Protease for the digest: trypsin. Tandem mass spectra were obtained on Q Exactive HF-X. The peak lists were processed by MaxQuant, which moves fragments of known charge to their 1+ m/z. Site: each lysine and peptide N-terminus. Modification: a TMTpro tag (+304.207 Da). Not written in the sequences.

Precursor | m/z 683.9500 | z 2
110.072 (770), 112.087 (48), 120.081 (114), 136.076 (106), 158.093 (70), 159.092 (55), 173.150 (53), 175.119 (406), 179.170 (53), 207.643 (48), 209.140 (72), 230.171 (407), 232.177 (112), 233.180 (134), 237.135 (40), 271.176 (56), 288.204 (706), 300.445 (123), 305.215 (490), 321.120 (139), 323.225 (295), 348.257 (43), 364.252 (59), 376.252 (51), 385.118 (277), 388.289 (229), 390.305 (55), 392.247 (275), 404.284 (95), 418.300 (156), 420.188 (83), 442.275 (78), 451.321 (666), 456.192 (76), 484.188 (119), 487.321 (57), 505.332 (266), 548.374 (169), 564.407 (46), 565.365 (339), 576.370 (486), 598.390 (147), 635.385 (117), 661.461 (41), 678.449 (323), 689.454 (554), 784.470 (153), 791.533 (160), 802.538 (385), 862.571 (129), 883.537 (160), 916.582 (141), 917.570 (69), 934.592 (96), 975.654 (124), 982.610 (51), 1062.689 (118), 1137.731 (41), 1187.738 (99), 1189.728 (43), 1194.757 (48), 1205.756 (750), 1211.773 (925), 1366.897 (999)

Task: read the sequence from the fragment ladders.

Neutral mass 1365.885 Da (precursor m/z 683.9500, 2+).

y ladder (C-terminus first), start = water + proton (19.018):
y1 451.321: +432.303 = K(+304.21)
y2 565.365: +114.044 = N
y3 678.449: +113.084 = L/I
y4 791.533: +113.084 = L/I
y5 862.571: +71.038 = A
y6 975.654: +113.083 = L/I
End of the y ladder to MH+: 391.24 = S with the terminal +304.21

b series from the N-terminal end, starting value H+ (1.007):
b1 392.247: +391.240 = S with the terminal +304.21
b2 505.332: +113.085 = L/I
b3 576.370: +71.038 = A
b4 689.454: +113.084 = L/I
b5 802.538: +113.084 = L/I
b6 916.582: +114.044 = N
Interval from the last b ion to the full peptide (MH+ less H2O): 432.30 = K(+304.21)

The matched sequence, SLALLNK, has a theoretical mass of 1365.884 Da. The mass differences alone cannot distinguish L from I.

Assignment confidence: 99%
Assignments: 305.215: tag ion, 364.252: a1, 392.247: b1, 451.321: y1, 487.321: b2-H2O, 505.332: b2, 548.374: a3, 565.365: y2, 576.370: b3, 661.461: a4, 678.449: y3, 689.454: b4, 791.533: y4, 802.538: b5, 862.571: y5, 916.582: b6, 975.654: y6, 1366.897: prec